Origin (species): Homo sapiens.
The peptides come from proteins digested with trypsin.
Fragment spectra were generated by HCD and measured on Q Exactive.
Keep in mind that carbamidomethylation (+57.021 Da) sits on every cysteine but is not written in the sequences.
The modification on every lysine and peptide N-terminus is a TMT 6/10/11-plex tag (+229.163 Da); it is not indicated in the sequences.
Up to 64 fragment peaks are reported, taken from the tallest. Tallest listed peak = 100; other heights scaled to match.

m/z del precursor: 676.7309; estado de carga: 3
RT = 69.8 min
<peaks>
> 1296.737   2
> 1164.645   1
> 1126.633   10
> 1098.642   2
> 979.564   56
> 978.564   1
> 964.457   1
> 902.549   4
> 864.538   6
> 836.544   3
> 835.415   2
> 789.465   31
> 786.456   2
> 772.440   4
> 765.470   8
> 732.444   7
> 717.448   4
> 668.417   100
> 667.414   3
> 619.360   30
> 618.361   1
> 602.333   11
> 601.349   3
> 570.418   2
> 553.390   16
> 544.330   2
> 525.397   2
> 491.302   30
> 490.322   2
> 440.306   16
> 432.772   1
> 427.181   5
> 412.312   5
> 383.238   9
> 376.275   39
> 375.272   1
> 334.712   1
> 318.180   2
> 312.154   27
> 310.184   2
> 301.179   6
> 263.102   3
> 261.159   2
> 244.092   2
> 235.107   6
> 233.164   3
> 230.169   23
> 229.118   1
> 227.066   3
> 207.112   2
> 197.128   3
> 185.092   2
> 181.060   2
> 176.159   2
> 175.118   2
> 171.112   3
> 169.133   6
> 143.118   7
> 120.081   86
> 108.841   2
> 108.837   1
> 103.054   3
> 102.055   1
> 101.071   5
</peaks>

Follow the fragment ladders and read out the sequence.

With a charge of 3+, the precursor at m/z 676.7309 amounts to 2027.171 Da as a neutral molecule.

y-ion ladder, read starting at the C-terminus, from H2O plus a proton (19.018):
y1 376.275: +357.257 = K(+229.16)
y2 491.302: +115.027 = D
y3 619.360: +128.058 = Q
y4 732.444: +113.084 = L/I
y5 789.465: +57.021 = G
y6 902.549: +113.084 = L/I
y8 1164.645: +262.096 = possibly D + F, or M + M
Going from the last y ion to the whole peptide (MH+): 863.53 = residues not identified by this step

Reading the b ions from the N-terminus, with a proton (1.007) as the start:
b2 440.306: +439.299 = possibly L/I + P, after taking off the terminal +229.16
b3 553.390: +113.084 = L/I
b4 668.417: +115.027 = D
b5 765.470: +97.053 = P
b6 864.538: +99.068 = V
b7 979.564: +115.026 = D
b8 1126.633: +147.069 = F
b10 1296.737: +170.104 = possibly A + V, or G + L/I

Partial sequence: <gap 439.299>LDPVDFLGLQDK. Leu and Ile weigh the same, so both are written L.

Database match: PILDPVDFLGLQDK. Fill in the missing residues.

(+229.16)-PI weighs 439.300, for the gap of 439.299.
Total: 2027.171 Da calculated, 2027.171 Da from the precursor.

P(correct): 99%
Ion assignments: 668.417 (b_4); 120.081 (imm F); 979.564 (b_7); 376.275 (y_1); 789.465 (y_5); 491.302 (y_2); 619.360 (y_3); 312.154 (int DPV); 230.169 (whole tag); 440.306 (b_2); 553.390 (b_3); 602.333 (y_3-NH3); 1126.633 (b_8); 765.470 (b_5); 143.118 (int LG-CO); 732.444 (y_4); 235.107 (int DF-CO); 864.538 (b_6); 301.179 (y_3-H2O^2+); 169.133 (int PV-CO); 412.312 (a_2); 101.071 (imm Q); 427.181 (int DPVD); 902.549 (y_6); 772.440 (y_5-NH3); 233.164 (int FL-CO); 171.112 (int LG); 836.544 (a_6); 263.102 (int DF); 601.349 (y_3-H2O); 197.128 (int PV); 1296.737 (b_10); 244.092 (int QD); 525.397 (a_3); 318.180 (int FLG); 1098.642 (a_8); 261.159 (int FL); 310.184 (y_3^2+); 1164.645 (y_8); 229.118 (int LD)